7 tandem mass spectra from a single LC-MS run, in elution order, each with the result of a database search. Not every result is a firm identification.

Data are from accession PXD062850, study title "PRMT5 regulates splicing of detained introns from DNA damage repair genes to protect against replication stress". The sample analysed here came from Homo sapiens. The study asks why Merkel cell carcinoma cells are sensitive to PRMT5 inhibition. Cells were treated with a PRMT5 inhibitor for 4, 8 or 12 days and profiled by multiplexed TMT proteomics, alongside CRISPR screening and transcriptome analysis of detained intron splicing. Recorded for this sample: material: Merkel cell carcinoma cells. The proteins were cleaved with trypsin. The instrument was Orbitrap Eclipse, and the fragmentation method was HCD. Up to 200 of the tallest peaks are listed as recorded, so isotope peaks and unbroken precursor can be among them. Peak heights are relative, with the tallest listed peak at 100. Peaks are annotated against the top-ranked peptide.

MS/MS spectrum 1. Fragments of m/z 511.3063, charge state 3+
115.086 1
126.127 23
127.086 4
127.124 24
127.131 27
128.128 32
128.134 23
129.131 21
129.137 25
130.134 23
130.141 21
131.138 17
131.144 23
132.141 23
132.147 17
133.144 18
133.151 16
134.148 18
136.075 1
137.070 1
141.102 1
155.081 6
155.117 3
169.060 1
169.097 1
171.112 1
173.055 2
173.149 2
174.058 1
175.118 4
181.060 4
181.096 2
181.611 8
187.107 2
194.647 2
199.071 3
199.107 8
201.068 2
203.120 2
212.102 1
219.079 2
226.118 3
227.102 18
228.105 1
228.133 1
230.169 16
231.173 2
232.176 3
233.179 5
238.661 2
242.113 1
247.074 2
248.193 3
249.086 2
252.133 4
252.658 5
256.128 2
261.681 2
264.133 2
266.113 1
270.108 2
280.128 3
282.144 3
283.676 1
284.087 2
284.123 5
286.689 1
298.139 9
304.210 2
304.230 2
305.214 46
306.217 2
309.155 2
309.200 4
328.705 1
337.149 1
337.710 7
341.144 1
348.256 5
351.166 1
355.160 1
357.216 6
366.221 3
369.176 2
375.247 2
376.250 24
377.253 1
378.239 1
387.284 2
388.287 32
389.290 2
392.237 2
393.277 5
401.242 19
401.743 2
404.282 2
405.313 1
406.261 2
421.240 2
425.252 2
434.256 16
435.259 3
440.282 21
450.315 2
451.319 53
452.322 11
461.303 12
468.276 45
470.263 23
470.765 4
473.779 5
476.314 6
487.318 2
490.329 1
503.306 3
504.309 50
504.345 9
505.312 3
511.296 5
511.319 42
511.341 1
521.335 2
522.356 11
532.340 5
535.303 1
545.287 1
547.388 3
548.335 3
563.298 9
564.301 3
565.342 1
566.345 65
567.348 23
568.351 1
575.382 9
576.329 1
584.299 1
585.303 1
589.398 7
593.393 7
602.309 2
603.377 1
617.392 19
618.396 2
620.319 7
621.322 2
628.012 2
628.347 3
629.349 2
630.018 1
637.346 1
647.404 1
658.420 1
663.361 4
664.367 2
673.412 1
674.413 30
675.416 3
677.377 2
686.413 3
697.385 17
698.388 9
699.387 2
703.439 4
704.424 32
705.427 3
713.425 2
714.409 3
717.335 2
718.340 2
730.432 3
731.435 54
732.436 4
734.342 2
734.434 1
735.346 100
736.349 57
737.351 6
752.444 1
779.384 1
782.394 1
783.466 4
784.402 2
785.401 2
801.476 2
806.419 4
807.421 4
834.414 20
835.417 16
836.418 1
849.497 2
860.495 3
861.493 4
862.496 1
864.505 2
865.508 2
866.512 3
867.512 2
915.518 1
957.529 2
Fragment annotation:
reporter ion	126.127
reporter ion	127.124
reporter ion	127.131
reporter ion	128.128
reporter ion	128.134
reporter ion	129.131
reporter ion	129.137
reporter ion	130.134
reporter ion	130.141
reporter ion	131.138
reporter ion	131.144
reporter ion	132.141
reporter ion	132.147
reporter ion	133.144
reporter ion	133.151
reporter ion	134.148
internal-GGP	212.102
internal-LGG	228.133
y2 2+	261.681
internal-GPE[-18.0106]	266.113
internal-PE[-18.0106]A	280.128
intact tag	305.214
intact tag 13C	306.217
internal-GPE[-18.0106]A	337.149
a1	348.256
internal-PE[-18.0106]AA	351.166
b1	376.250
b1 13C	377.253
y5-H2O 2+	392.237
y5 2+	401.242
y5 2+ 13C	401.743
y6-NH3 2+	421.240
y1	451.319
y1 13C	452.322
a2	476.314
b2	504.309
y2-H2O	504.345
b2 13C	505.312
y2	522.356
y3-H2O	575.382
a3	589.398
y3	593.393
b3	617.392
b3 13C	618.396
b4	674.413
b4 13C	675.416
y4-H2O	686.413
a5	703.439
y4	704.424
y4 13C	705.427
b5-H2O	713.425
b5-NH3	714.409
b5	731.435
b5 13C	732.436
y5-H2O	783.466
y5	801.476
y7	915.518
Plausible peptides: {"[+304.2071]-AQLGGPE[-18.0106]AAK[+304.2071]": 0.90}
Mass error: -2.9 ppm | Measured neutral mass: 1530.897 Da

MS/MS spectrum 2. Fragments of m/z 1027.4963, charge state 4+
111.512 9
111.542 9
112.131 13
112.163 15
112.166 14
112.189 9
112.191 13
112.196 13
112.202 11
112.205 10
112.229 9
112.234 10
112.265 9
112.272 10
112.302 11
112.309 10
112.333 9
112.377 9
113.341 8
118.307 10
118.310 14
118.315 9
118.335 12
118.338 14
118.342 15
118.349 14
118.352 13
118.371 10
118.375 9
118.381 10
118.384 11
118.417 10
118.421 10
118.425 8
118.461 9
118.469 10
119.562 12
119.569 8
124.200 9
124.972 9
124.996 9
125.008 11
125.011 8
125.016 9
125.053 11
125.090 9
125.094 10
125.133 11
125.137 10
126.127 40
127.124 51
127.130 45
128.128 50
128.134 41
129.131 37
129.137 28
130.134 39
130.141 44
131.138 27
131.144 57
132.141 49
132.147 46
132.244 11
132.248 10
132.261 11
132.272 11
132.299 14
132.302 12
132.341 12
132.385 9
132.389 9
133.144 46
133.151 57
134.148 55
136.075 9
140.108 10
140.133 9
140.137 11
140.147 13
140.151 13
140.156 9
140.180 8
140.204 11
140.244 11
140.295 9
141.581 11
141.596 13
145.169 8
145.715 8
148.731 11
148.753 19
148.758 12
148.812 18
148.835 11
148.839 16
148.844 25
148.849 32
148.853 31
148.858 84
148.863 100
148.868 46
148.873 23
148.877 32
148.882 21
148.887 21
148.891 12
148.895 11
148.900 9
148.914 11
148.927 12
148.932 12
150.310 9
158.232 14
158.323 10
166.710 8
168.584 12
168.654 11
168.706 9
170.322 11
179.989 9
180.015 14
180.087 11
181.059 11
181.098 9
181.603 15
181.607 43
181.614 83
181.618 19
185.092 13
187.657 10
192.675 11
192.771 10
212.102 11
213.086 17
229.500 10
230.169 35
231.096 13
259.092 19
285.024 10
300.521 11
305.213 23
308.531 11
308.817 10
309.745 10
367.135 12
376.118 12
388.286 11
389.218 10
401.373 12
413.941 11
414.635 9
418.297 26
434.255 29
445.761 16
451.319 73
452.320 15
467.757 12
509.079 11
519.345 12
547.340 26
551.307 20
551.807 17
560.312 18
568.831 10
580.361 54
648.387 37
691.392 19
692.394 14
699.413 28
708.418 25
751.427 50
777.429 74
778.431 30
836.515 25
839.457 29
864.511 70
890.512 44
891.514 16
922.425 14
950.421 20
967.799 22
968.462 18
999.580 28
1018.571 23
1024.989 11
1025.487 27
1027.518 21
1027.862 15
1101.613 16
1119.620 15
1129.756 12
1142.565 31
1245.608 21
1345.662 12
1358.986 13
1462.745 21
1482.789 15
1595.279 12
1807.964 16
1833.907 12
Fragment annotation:
reporter ion	126.127
reporter ion	127.124
reporter ion	127.130
reporter ion	128.128
reporter ion	128.134
reporter ion	129.131
reporter ion	129.137
reporter ion	130.134
reporter ion	130.141
reporter ion	131.138
reporter ion	131.144
reporter ion	132.141
reporter ion	132.147
reporter ion	133.144
reporter ion	133.151
reporter ion	134.148
immonium Y	136.075
intact tag	305.213
internal-HDN	367.135
b1	418.297
y1	451.319
y1 13C	452.320
b2	519.345
y2	580.361
b3	648.387
y3-NH3	691.392
y3-NH3 13C	692.394
y3	708.418
b4	777.429
b4 13C	778.431
y4	839.457
b5	890.512
b5 13C	891.514
y13-NH3 2+	922.425
b6	1018.571
b15 2+	1024.989
b15 2+ 13C	1025.487
b7-H2O	1101.613
b7	1119.620
y7	1142.565
b10	1462.745
Plausible peptides: {"[+304.2071]-LTEELQTVEN[+0.9840]GYHDNPTLEVM[+15.9949]ETSSEMQEK[+304.2071]": 0.65, "[+304.2071]-LTEELQTVENGYHDNPTLEVM[+15.9949]ETSSEMQEK[+304.2071] with an M+1 precursor": 0.20}
Measured neutral mass: 4105.956 Da

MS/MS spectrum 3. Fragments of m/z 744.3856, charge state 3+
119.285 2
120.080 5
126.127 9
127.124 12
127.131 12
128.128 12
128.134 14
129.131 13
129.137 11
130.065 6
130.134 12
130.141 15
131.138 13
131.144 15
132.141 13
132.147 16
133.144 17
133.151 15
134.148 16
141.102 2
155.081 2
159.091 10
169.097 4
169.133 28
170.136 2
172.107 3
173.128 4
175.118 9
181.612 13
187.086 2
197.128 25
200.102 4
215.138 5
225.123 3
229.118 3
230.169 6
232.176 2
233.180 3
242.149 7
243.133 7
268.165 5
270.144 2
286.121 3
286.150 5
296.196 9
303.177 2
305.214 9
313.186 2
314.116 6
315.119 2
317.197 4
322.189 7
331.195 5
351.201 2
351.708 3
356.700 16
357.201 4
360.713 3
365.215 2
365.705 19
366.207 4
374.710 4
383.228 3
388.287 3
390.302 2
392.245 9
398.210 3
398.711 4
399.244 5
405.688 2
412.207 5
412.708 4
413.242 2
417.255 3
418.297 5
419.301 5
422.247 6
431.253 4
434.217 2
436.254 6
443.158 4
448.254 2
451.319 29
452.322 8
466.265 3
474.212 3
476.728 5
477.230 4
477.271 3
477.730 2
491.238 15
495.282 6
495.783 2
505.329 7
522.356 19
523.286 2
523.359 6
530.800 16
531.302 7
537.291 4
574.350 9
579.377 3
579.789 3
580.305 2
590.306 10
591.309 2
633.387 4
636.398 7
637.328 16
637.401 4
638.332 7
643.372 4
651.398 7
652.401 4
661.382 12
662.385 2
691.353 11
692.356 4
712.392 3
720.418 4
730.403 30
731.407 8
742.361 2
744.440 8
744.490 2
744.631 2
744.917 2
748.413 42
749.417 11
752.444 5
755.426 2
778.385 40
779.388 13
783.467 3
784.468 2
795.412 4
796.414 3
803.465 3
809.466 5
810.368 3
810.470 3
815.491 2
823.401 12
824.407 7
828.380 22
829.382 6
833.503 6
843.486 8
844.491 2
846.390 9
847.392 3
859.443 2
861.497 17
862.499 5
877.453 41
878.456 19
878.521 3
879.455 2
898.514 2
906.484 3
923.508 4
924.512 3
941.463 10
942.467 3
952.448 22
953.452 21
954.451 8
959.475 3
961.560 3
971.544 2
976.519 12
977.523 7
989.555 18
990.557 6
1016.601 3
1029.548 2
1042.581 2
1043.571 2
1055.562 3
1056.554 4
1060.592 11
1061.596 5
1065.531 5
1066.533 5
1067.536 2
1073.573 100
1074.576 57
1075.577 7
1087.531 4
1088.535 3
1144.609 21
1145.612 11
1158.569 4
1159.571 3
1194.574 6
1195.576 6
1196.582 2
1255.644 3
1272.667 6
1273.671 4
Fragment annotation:
reporter ion	126.127
reporter ion	127.124
reporter ion	127.131
reporter ion	128.128
reporter ion	128.134
reporter ion	129.131
reporter ion	129.137
reporter ion	130.134
reporter ion	130.141
reporter ion	131.138
reporter ion	131.144
reporter ion	132.141
reporter ion	132.147
reporter ion	133.144
reporter ion	133.151
reporter ion	134.148
internal-AP-CO	141.102
internal-AP	169.097
internal-PV-CO	169.133
internal-PV-CO 13C	170.136
internal-QA-CO	172.107
y1	175.118
internal-PV	197.128
internal-QA	200.102
internal-LQ	242.149
internal-APV	268.165
y2-NH3	286.150
internal-PVV	296.196
y2	303.177
intact tag	305.214
internal-LQA	313.186
internal-PVVS	383.228
b1	392.245
y3	434.217
y4-NH3	474.212
y4	491.238
b2	505.329
y10 2+	537.291
b3-H3PO4	574.350
y5	590.306
y5 13C	591.309
b4-H3PO4	661.382
b4-H3PO4 13C	662.385
y6	691.353
y6 13C	692.356
b5-H3PO4	748.413
b5-H3PO4 13C	749.417
y7	778.385
y7 13C	779.388
b5-H2O	828.380
b5-H2O 13C	829.382
b5	846.390
b5 13C	847.392
y8-H2O	859.443
b6-H3PO4	861.497
b6-H3PO4 13C	862.499
y8	877.453
y8 13C	878.456
y8 13C2	879.455
b6-H2O	941.463
b6-H2O 13C	942.467
b6	959.475
y9	976.519
y9 13C	977.523
b7-H3PO4	989.555
b7-H3PO4 13C	990.557
y10-H2O	1055.562
y10-NH3	1056.554
b8-H3PO4	1060.592
b8-H3PO4 13C	1061.596
y10	1073.573
y10 13C	1074.576
y10 13C2	1075.577
b7	1087.531
b7 13C	1088.535
y11	1144.609
y11 13C	1145.612
b8	1158.569
b8 13C	1159.571
y12	1272.667
y12 13C	1273.671
Plausible peptides: {"[+304.2071]-SLS[+79.9663]SSLQAPVVSTVGMQR": 0.90, "[+304.2071]-SLSS[+79.9663]SLQAPVVSTVGMQR": 0.10}
Mass error: -0.2 ppm | Measured neutral mass: 2230.135 Da

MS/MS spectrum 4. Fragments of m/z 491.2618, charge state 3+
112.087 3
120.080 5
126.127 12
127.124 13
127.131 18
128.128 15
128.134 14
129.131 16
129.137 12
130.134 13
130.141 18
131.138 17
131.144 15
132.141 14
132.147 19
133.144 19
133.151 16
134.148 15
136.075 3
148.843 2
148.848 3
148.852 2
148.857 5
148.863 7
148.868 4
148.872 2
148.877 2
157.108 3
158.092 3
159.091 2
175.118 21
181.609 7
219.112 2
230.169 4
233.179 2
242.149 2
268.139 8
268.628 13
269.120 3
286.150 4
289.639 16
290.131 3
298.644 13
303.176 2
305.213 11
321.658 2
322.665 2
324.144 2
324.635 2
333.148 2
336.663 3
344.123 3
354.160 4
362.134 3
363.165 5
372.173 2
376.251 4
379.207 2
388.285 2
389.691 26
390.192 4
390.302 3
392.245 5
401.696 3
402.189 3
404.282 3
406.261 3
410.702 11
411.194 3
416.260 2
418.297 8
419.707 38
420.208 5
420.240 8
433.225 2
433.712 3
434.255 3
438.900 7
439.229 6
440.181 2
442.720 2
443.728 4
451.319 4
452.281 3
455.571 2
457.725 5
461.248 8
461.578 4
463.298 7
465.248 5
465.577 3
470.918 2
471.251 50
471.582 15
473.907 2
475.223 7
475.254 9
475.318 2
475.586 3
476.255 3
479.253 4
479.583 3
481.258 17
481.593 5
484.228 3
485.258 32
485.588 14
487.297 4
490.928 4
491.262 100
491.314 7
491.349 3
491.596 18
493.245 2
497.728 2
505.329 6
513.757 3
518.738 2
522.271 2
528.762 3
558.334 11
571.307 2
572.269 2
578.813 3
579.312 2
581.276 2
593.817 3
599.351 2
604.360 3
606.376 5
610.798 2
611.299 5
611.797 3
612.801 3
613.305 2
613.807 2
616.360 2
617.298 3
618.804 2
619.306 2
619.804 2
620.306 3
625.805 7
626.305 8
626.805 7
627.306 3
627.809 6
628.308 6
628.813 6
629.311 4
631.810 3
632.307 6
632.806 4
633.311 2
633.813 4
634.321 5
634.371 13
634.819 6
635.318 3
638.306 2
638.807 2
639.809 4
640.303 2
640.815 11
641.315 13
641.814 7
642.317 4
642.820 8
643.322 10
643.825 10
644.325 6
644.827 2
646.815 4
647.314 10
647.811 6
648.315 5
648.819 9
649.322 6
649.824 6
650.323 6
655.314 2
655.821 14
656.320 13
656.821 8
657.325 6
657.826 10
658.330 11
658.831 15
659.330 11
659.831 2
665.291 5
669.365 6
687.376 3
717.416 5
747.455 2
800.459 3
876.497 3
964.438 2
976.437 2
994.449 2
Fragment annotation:
immonium R-NH3	112.087
reporter ion	126.127
reporter ion	127.124
reporter ion	127.131
reporter ion	128.128
reporter ion	128.134
reporter ion	129.131
reporter ion	129.137
reporter ion	130.134
reporter ion	130.141
reporter ion	131.138
reporter ion	131.144
reporter ion	132.141
reporter ion	132.147
reporter ion	133.144
reporter ion	133.151
reporter ion	134.148
y1-H2O	157.108
y1-NH3	158.092
y1	175.118
y2-NH3	286.150
y2	303.176
intact tag	305.213
y6-H2O 2+	354.160
y6 2+	363.165
a1	390.302
y7-H2O 2+	410.702
y7-NH3 2+	411.194
y3	416.260
b1	418.297
y7 2+	419.707
y7 2+ 13C	420.208
y8-H2O 2+	475.223
y8 2+	484.228
p-H2O 3+	485.258
p-H2O 3+ 13C	485.588
y4	487.297
p 3+	491.262
p 3+ 13C	491.596
b2	505.329
y9-H2O 2+	518.738
y5	558.334
a3	606.376
b3-H2O	616.360
b3	634.371
b4	747.455
Plausible peptides: {"[+304.2071]-LSELEAALQR with a calcium ion in place of two protons (+37.947 Da) (unlocalised)": 0.90}
Measured neutral mass: 1470.764 Da

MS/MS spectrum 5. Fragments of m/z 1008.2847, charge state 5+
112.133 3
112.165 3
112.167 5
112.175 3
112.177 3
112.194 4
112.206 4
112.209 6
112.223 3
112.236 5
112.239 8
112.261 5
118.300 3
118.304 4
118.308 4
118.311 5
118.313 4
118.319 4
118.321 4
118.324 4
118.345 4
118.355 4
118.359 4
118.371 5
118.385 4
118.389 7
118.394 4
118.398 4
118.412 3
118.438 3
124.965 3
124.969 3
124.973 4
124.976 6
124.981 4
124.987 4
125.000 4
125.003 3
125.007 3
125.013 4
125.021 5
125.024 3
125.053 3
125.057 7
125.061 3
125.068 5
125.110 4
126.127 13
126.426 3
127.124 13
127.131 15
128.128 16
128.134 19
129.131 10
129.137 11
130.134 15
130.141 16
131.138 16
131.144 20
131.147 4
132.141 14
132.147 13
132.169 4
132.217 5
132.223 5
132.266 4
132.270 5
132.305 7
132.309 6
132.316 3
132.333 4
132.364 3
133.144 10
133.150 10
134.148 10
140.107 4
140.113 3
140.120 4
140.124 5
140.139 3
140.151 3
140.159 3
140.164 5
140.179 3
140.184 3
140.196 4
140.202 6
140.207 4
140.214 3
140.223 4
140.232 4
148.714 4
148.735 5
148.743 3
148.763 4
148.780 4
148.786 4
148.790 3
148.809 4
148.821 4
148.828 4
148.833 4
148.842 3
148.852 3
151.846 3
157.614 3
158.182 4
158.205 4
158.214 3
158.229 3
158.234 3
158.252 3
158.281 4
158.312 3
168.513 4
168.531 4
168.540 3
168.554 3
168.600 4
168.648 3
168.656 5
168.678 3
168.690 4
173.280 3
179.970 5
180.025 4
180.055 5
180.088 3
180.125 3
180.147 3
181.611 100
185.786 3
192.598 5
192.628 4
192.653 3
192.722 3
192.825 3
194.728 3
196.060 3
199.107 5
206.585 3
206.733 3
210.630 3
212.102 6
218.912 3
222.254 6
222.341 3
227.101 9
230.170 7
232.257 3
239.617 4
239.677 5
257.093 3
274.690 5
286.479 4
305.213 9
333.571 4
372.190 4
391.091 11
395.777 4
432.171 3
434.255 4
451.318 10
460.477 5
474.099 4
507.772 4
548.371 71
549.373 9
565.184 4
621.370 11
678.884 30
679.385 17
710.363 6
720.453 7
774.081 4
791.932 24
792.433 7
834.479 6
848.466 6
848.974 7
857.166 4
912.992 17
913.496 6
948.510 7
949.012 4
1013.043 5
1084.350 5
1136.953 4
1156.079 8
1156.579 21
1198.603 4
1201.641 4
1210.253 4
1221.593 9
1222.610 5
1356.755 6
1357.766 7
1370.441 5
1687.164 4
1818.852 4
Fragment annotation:
reporter ion	126.127
reporter ion	127.124
reporter ion	127.131
reporter ion	128.128
reporter ion	128.134
reporter ion	129.131
reporter ion	129.137
reporter ion	130.134
reporter ion	130.141
reporter ion	131.138
reporter ion	131.144
reporter ion	131.147
reporter ion	132.141
reporter ion	132.147
reporter ion	133.144
reporter ion	133.150
reporter ion	134.148
y2 2+	274.690
intact tag	305.213
internal-C[+57.0215]DD	391.091
internal-TSEN	432.171
b1	434.255
y1	451.318
y2	548.371
y2 13C	549.373
b5 2+	621.370
b6 2+	678.884
b6 2+ 13C	679.385
b3	710.363
y4	720.453
b8 2+	791.932
b8 2+ 13C	792.433
b9 2+	848.466
b9 2+ 13C	848.974
b10 2+	912.992
b10 2+ 13C	913.496
b11 2+	948.510
b11 2+ 13C	949.012
b15 2+	1156.079
b15 2+ 13C	1156.579
b16 2+	1221.593
b6	1356.755
b6 13C	1357.766
Plausible peptides: {"[+304.2071]-EFEVK[+304.2071]DPELEAQGDDMVC[+57.0215]DDPEAGEMTSENLVQTAPK[+304.2071] with an M+1 precursor": 0.40, "[+304.2071]-EFEVK[+304.2071]DPELEAQGDDMVC[+57.0215]DDPEAGEMTSEN[+0.9840]LVQTAPK[+304.2071]": 0.35, "[+304.2071]-EFEVK[+304.2071]DPELEAQGDDMVC[+57.0215]DDPEAGEMTSENLVQ[+0.9840]TAPK[+304.2071]": 0.10, "[+304.2071]-EFEVK[+304.2071]DPELEAQ[+0.9840]GDDMVC[+57.0215]DDPEAGEMTSENLVQTAPK[+304.2071]": 0.05}
Measured neutral mass: 5036.387 Da (M+1 peak)

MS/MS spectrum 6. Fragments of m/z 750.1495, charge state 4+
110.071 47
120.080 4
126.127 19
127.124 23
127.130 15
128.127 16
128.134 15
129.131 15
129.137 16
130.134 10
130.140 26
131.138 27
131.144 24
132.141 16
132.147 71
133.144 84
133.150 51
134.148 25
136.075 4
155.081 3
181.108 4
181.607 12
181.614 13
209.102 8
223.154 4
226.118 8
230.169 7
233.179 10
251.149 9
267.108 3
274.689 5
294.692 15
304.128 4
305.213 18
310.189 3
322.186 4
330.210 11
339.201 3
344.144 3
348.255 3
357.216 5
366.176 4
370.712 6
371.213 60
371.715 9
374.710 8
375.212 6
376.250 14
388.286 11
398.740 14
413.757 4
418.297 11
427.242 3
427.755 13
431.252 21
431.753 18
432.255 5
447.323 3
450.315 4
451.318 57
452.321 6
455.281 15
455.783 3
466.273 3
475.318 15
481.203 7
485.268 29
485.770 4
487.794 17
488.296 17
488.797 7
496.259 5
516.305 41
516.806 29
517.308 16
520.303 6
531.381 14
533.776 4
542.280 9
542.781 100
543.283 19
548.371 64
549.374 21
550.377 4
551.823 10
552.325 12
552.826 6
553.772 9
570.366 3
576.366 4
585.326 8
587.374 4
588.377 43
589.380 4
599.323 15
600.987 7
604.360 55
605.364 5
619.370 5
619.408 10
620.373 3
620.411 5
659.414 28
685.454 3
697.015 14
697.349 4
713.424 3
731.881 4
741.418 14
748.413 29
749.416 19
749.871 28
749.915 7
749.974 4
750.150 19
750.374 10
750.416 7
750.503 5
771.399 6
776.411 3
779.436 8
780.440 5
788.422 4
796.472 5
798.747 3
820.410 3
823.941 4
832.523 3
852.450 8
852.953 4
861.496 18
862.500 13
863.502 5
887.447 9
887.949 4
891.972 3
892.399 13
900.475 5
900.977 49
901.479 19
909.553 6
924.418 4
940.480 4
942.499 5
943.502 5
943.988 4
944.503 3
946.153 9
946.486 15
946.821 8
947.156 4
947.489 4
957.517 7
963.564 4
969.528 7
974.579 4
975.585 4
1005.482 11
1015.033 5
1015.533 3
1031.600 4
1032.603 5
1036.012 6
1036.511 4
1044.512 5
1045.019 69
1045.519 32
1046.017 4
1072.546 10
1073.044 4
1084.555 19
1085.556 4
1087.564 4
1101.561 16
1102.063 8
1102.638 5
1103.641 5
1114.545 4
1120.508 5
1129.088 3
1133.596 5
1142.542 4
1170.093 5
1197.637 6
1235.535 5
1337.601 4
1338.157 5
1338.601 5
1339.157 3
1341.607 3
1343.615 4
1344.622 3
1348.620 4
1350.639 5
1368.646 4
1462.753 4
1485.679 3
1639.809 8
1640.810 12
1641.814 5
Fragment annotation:
immonium H	110.071
reporter ion	126.127
reporter ion	127.124
reporter ion	127.130
reporter ion	128.127
reporter ion	128.134
reporter ion	129.131
reporter ion	129.137
reporter ion	130.134
reporter ion	130.140
reporter ion	131.138
reporter ion	131.144
reporter ion	132.141
reporter ion	132.147
reporter ion	133.144
reporter ion	133.150
reporter ion	134.148
internal-PG	155.081
internal-HA-CO	181.108
internal-HA	209.102
internal-HL-CO	223.154
internal-PGA	226.118
internal-HL	251.149
internal-EH	267.108
y2 2+	294.692
intact tag	305.213
internal-LHA	322.186
y3 2+	330.210
internal-LPGA	339.201
internal-LDD	344.144
a1	348.255
internal-VEH	366.176
b4 2+	371.213
b4 2+ 13C	371.715
b1	376.250
y4 2+	398.740
b5 2+	427.755
a2	447.323
y1	451.318
y1 13C	452.321
y5 2+	455.281
y5 2+ 13C	455.783
b2	475.318
internal-HLDD	481.203
b6 2+	485.268
b6 2+ 13C	485.770
b7-H2O 2+	533.776
b7 2+	542.781
b7 2+ 13C	543.283
y2-H2O	570.366
a3	576.366
y2	588.377
y2 13C	589.380
b8 2+	599.323
y14 3+	600.987
b3	604.360
b3 13C	605.364
y3	659.414
a4	713.424
y10 2+	731.881
b4	741.418
p 4+	750.150
y11 2+	788.422
y4	796.472
y19 3+	798.747
y12 2+	823.941
y13 2+	852.450
y13 2+ 13C	852.953
b14 2+	887.447
b14 2+ 13C	887.949
y14-H2O 2+	891.972
y14 2+	900.977
y14 2+ 13C	901.479
y5	909.553
b15 2+	943.988
y15 2+	957.517
b6	969.528
y16 2+	1015.033
y16 2+ 13C	1015.533
b17-H2O 2+	1036.012
b17-H2O 2+ 13C	1036.511
b17 2+	1045.019
b17 2+ 13C	1045.519
b17 2+ 13C2	1046.017
y17 2+	1072.546
y17 2+ 13C	1073.044
b7	1084.555
b7 13C	1085.556
b18 2+	1101.561
b18 2+ 13C	1102.063
y18 2+	1129.088
b19 2+	1170.093
b8	1197.637
y10	1462.753
Plausible peptides: {"[+304.2071]-AVEHLDDLPGALSELSDLHAHK[+304.2071] with a sodium ion in place of a proton (+21.982 Da); the site is not settled": 0.90}
Measured neutral mass: 2996.569 Da

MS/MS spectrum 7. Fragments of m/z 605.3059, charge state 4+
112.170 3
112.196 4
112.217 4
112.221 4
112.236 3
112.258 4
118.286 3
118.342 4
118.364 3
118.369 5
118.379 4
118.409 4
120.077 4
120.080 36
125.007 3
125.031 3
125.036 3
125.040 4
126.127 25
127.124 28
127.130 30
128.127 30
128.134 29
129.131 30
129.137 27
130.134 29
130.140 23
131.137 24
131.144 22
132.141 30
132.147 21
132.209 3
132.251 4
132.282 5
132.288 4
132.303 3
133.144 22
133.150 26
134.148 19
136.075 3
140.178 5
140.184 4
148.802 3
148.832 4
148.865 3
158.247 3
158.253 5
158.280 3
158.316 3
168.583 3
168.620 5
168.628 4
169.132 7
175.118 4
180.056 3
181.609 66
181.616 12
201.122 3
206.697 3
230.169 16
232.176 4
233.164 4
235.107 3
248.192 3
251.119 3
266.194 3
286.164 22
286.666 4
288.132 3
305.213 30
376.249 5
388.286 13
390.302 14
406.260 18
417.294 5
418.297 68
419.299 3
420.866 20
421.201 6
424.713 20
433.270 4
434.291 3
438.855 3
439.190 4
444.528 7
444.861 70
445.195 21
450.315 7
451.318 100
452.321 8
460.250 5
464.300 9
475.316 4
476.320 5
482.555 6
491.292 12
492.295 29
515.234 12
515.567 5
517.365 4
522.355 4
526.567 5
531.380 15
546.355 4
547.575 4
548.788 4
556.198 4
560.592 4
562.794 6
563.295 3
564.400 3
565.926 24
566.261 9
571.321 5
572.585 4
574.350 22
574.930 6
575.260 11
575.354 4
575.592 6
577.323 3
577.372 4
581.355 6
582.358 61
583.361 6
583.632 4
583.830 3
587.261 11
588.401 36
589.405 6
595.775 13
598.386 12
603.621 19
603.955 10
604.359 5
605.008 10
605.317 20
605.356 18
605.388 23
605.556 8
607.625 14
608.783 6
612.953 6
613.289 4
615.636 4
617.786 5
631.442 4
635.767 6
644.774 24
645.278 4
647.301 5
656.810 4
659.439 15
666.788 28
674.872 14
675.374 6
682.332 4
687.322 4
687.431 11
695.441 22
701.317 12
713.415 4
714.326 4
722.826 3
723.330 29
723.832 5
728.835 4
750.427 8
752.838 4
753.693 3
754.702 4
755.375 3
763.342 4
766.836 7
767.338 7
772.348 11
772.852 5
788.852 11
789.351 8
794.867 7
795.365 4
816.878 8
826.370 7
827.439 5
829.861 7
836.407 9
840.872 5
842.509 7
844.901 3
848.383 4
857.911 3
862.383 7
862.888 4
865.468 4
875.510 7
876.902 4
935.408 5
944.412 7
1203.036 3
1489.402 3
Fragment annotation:
immonium F	120.080
reporter ion	126.127
reporter ion	127.124
reporter ion	127.130
reporter ion	128.127
reporter ion	128.134
reporter ion	129.131
reporter ion	129.137
reporter ion	130.134
reporter ion	130.140
reporter ion	131.137
reporter ion	131.144
reporter ion	132.141
reporter ion	132.147
reporter ion	133.144
reporter ion	133.150
reporter ion	134.148
intact tag	305.213
a1	390.302
b1	418.297
b1 13C	419.299
y1-NH3	434.291
y1	451.318
y1 13C	452.321
b2	531.380
y2	582.358
y2 13C	583.361
b3	588.401
b3 13C	589.405
a4	631.442
b4	659.439
y3	695.441
y9 2+	728.835
y10-H2O 2+	763.342
y10 2+	772.348
y10 2+ 13C	772.852
y11 2+	829.861
y4	842.509
b6	875.510
y14-H2O 2+	935.408
y14 2+	944.412
Plausible peptides: {"[+304.2071]-IIGATDSC[+57.0215]GDLMFLMK[+304.2071], carrying a calcium ion in place of two protons (+37.947 Da) at an undetermined site": 0.90}
Measured neutral mass: 2417.194 Da